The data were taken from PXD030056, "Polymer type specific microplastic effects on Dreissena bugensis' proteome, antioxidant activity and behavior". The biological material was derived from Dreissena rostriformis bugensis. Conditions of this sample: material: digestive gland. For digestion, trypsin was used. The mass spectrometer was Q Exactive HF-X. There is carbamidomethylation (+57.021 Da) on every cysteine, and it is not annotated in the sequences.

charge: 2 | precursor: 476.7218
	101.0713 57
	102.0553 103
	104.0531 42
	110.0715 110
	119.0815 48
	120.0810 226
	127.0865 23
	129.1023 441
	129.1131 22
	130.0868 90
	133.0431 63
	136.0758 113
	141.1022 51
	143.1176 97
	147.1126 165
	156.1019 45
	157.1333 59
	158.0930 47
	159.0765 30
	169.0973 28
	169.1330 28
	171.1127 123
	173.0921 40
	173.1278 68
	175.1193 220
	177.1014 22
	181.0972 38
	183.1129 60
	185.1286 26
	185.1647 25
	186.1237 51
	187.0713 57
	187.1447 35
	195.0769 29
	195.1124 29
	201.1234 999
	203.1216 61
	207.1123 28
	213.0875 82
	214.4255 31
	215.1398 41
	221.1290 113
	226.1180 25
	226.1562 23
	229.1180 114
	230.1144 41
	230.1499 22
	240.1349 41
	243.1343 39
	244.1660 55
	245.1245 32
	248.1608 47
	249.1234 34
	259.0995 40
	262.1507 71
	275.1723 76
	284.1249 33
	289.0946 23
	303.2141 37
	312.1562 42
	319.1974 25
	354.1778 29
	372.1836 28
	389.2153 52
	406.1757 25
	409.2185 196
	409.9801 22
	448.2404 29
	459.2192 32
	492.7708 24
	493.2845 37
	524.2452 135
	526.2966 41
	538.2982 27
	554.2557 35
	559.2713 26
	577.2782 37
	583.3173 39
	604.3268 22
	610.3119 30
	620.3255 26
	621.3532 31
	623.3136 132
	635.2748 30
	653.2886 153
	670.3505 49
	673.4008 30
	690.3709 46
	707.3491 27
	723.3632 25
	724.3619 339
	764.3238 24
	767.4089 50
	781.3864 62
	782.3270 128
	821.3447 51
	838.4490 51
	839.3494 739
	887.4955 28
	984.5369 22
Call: IGEEDFSR (confidence 99%)
PTMs: none | Molecular formula: C40H61N11O16 | Calculated monoisotopic mass: 951.4298 Da | Error: -0.8 ppm | Matched intensity: 31% | Bond coverage: 7 of 7 | From protein: DUF1907 domain-containing protein (DPMN_014888, A0A9D4NAI6) | Position in protein: 162-169 | Observed mass: 951.429 Da
Peaks accounted for: y1 (175.1193), y2 (262.1507), y3 (409.2185), y4 (524.2452), y5 (653.2886), y6 (782.3270), y7 (839.3494), b2 (171.1127), y1-17 (158.0930), y2-17 (245.1245), y5-18 (635.2748), y6-18 (764.3238), y7-18 (821.3447), a2 (143.1176), Imm-E (102.0553), Imm-F (120.0810), Imm-R (129.1131)